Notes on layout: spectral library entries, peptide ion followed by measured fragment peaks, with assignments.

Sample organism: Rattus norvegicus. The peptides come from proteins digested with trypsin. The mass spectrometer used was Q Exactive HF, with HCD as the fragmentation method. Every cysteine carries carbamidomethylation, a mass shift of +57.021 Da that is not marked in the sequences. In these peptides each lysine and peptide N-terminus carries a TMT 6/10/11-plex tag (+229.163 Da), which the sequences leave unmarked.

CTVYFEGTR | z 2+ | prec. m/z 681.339
102.055 → 7 <immonium E>
110.072 → 15
112.087 → 14 <immonium R-17>
115.087 → 7
116.071 → 7
120.081 → 20 <immonium F>
136.076 → 9 <immonium Y>
158.093 → 20 <y1-17>
175.119 → 92 <y1>
175.156 → 7
188.160 → 7
217.379 → 19
230.171 → 100 <whole tag>
259.140 → 8 <y2-17>
287.134 → 8
287.191 → 8
301.243 → 14
316.162 → 18 <y3-17>
329.239 → 24
333.189 → 66 <y3>
362.206 → 17 <a1>
376.277 → 23
390.201 → 27 <b1>
400.276 → 9
450.255 → 7
476.244 → 6
491.251 → 17 <b2>
501.325 → 7
562.331 → 18
582.314 → 6
590.318 → 33 <b3>
609.299 → 8 <y5>
649.423 → 23
650.824 → 6
659.329 → 38
659.820 → 17
672.325 → 27
672.849 → 8
672.879 → 8
673.343 → 9
683.888 → 7
684.356 → 8
753.381 → 40 <b4>
763.447 → 7
772.363 → 12 <y6>
785.401 → 8
789.465 → 7
871.436 → 10 <y7>
886.444 → 7
900.449 → 23 <b5>
912.434 → 9
961.547 → 8
972.483 → 23 <y8>
987.490 → 7
1001.496 → 7 <a6>
1029.492 → 33 <b6>
1032.588 → 18
1058.535 → 7
1086.513 → 12 <b7>
1132.507 → 27
1160.544 → 6
1187.558 → 21 <b8>
1203.528 → 33
1204.542 → 84
Certainty: 99%

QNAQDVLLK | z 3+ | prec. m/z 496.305
101.071 → 7 <immonium Q>
102.055 → 3
110.072 → 37
120.081 → 3
136.076 → 17
175.119 → 3
185.165 → 3
187.108 → 7
199.180 → 7 <int. LL-28>
227.067 → 3
227.102 → 3
227.175 → 3 <int. LL>
230.171 → 30 <whole tag>
244.092 → 11 <int. QD>
248.181 → 20
249.648 → 5
272.158 → 7
304.292 → 5
315.131 → 3 <int. AQD>
327.675 → 6
336.189 → 4
358.229 → 8 <b1>
371.886 → 7
375.272 → 3
376.276 → 100 <y1>
376.676 → 4
385.189 → 7
393.700 → 7
447.315 → 24
471.317 → 3
472.271 → 30 <b2>
488.362 → 3
488.802 → 3
489.361 → 89 <y2>
502.290 → 10
502.797 → 19
503.298 → 22
515.315 → 5 <a3>
534.307 → 3
543.309 → 28 <b3>
549.328 → 5
549.830 → 8
556.824 → 7
557.330 → 23
557.830 → 24
570.825 → 9
571.326 → 29
571.827 → 35
602.444 → 47 <y3>
610.378 → 20
611.381 → 26
614.370 → 3
628.369 → 4
628.869 → 4
671.367 → 11 <b4>
701.511 → 4 <y4>
723.459 → 4
724.462 → 11
765.363 → 8
769.367 → 5 <b5-17>
785.389 → 4
786.396 → 79 <b5>
816.541 → 7 <y5>
885.463 → 24 <b6>
Certainty: 99%

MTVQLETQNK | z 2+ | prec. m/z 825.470
110.072 → 10
173.150 → 6
175.157 → 6
230.170 → 100 <whole tag>
333.216 → 14 <a1>
345.198 → 6
352.254 → 6
358.230 → 6
361.211 → 40 <b1>
376.276 → 49 <y1>
462.259 → 26 <b2>
489.361 → 11
490.317 → 19 <y2>
492.267 → 5
533.332 → 8 <a3>
543.320 → 6 <b3-18>
561.327 → 28 <b3>
592.314 → 6
602.450 → 5
605.354 → 8
618.375 → 11 <y3>
636.431 → 9
658.811 → 6
686.367 → 7
689.387 → 33 <b4>
719.429 → 28 <y4>
793.912 → 6
794.427 → 8
796.326 → 11
796.839 → 7
802.475 → 19 <b5>
803.467 → 21
803.959 → 12
808.473 → 7
816.469 → 20 <prec-18^2>
816.961 → 43 <prec-17^2>
820.413 → 8
820.743 → 9
827.450 → 12
848.468 → 25 <y5>
886.578 → 6
896.445 → 5
931.514 → 22 <b6>
938.406 → 9
961.553 → 23 <y6>
1032.563 → 6 <b7>
1072.584 → 9 <y7-17>
1089.608 → 23 <y7>
1160.052 → 8
1160.571 → 17
1161.058 → 13
1188.684 → 13 <y8>
1274.664 → 7 <b9>
1275.649 → 9
1289.731 → 20 <y9>
1291.725 → 5
1292.691 → 5
1294.627 → 6
1420.769 → 9
1475.789 → 6
1491.814 → 12
1492.809 → 33
1493.806 → 34
1497.800 → 5
Certainty: 99%

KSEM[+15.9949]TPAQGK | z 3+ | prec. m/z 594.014
110.072 → 8
169.098 → 4
175.119 → 6
178.053 → 5
216.703 → 3
216.728 → 15
216.760 → 20
216.785 → 4
218.561 → 4
218.580 → 6
218.600 → 6
230.171 → 17 <whole tag>
304.298 → 6
355.065 → 3
356.069 → 4
365.227 → 10 <y5^2>
376.274 → 6 <y1>
387.765 → 4
388.258 → 7
402.254 → 10 <b3^2>
408.582 → 4
408.646 → 3
433.298 → 19 <y2>
439.212 → 4
443.772 → 4
467.290 → 3
475.772 → 5 <b4^2>
480.299 → 9
494.297 → 10
500.340 → 6
512.297 → 5
526.297 → 11 <b5^2>
530.350 → 5
544.002 → 3
544.328 → 3 <y3-17>
547.312 → 7
558.006 → 4
561.354 → 14 <y3>
564.335 → 18
566.678 → 5
572.349 → 16
572.681 → 100 <prec-64^3>
572.913 → 6
576.336 → 10
578.346 → 4
584.817 → 3
588.008 → 4 <prec-18^3>
588.342 → 7 <prec-17^3>
610.341 → 4 <b7^2>
632.395 → 12 <y4>
642.371 → 3
729.445 → 36 <y5>
775.934 → 5
779.453 → 6
779.951 → 18
803.471 → 4
811.456 → 5
811.950 → 10
812.954 → 11
814.449 → 4
830.492 → 4 <y6>
959.561 → 3
987.587 → 5 <b5-64>
1201.022 → 4
Certainty: 99%

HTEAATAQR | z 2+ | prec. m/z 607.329
101.071 → 9 <immonium Q>
110.072 → 10 <immonium H>
112.087 → 13 <immonium R-17>
156.122 → 5
157.109 → 8 <y1-18>
158.093 → 14 <y1-17>
158.132 → 6
164.921 → 6
175.119 → 84 <y1>
175.156 → 12
176.119 → 5
188.160 → 9
200.103 → 6 <int. AQ>
218.456 → 46
225.043 → 13
226.119 → 6
230.170 → 100 <whole tag>
239.096 → 15
258.799 → 5
268.141 → 6
269.125 → 11
286.152 → 22 <y2-17>
297.672 → 5
299.061 → 5
304.295 → 11
334.683 → 7 <b4^2>
335.248 → 6
339.235 → 21 <a1>
340.162 → 12
367.229 → 49 <b1>
370.201 → 10 <b5^2>
374.214 → 6 <y3>
408.877 → 5
410.332 → 5
411.717 → 24 <b6-18^2>
420.724 → 9 <b6^2>
458.235 → 5 <y4-17>
468.279 → 15 <b2>
585.318 → 29
597.317 → 32 <b3>
598.323 → 63 <prec-18^2>
617.337 → 38 <y6>
668.356 → 21 <b4>
739.391 → 27 <b5>
740.404 → 8
746.381 → 23 <y7>
822.437 → 10 <b6-18>
840.438 → 17 <b6>
847.426 → 80 <y8>
893.467 → 15 <b7-18>
911.471 → 19 <b7>
984.486 → 49
1038.515 → 11
1039.522 → 30 <b8>
1041.515 → 9
1055.526 → 42
1056.525 → 100
Certainty: 99%